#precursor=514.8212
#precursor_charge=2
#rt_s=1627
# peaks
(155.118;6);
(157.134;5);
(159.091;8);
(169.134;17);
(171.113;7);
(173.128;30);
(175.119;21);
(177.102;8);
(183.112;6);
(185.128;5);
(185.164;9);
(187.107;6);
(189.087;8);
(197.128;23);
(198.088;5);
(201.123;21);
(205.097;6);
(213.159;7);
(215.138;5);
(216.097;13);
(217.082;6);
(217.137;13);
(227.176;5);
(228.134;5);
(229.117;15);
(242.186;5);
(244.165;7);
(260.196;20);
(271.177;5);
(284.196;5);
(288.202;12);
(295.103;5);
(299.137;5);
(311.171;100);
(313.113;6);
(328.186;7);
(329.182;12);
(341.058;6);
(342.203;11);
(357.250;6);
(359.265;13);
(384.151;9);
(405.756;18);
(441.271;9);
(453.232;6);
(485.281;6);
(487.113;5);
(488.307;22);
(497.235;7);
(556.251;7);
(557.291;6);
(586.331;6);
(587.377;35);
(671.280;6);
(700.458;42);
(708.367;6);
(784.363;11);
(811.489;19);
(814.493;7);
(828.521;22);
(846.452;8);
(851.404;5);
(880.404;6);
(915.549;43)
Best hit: LSQLVDILK
P(correct): 0.55
Next best: LSQLVEVLK, probability 0.30
Another sequence also explains some of the peaks.
Assignments, assuming the first: 260.196 y(2) +LK | 488.307 y(4) +DI | 587.377 y(5) +V | 700.458 y(6) +L | 828.521 y(7) +Q | 915.549 y(8) +S | 201.123 b(2) +LS | 329.182 b(3) +Q | 242.186 y(2)-H2O | 811.489 y(7)-NH3 | 405.756 y(7)-H2O^2 | 183.112 b(2)-H2O | 311.171 b(3)-H2O | 173.128 a(2) | 185.164 int. LV-CO | 198.088 int. SQ-H2O | 213.159 int. LV | 216.097 int. SQ | 227.176 int. IL | 229.117 int. DI | 328.186 int. LVD | 342.203 int. DIL | 441.271 int. LVDI

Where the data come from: The sample was prepared from Nicotiana benthamiana. Proteins were subjected to digestion with trypsin. Note that the data were acquired on Q Exactive with HCD fragmentation.